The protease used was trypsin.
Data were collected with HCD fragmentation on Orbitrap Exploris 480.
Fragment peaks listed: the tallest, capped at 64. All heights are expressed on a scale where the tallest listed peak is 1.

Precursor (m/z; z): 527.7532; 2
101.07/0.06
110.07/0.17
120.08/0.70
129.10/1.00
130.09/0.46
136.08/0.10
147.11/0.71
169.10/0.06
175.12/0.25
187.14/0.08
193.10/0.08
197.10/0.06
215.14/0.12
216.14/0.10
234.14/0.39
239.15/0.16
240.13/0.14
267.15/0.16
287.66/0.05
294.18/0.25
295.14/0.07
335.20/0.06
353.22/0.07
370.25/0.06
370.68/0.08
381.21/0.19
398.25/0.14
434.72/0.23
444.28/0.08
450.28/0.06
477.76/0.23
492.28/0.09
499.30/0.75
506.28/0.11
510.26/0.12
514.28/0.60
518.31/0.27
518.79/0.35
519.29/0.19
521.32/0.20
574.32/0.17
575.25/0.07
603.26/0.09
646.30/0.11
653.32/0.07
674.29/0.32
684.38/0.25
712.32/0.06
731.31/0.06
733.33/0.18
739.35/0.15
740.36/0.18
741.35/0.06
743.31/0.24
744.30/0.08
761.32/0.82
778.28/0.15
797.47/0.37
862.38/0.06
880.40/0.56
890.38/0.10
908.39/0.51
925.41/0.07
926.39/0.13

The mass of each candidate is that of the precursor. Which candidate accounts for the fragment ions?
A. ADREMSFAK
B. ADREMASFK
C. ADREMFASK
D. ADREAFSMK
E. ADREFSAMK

Best fit: B

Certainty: very strong, 99%
Peak assignments:
- 120.08: imm(F)
- 129.10: y1-H2O
- 130.09: y1-NH3
- 147.11: y1
- 294.18: y2
- 381.21: y3
- 434.72: y7^2
- 603.26: b5
- 646.30: a6
- 674.29: b6
- 733.33: a7
- 743.31: b7-H2O
- 744.30: b7-NH3
- 761.32: b7
- 880.40: a8
- 890.38: b8-H2O
- 908.39: b8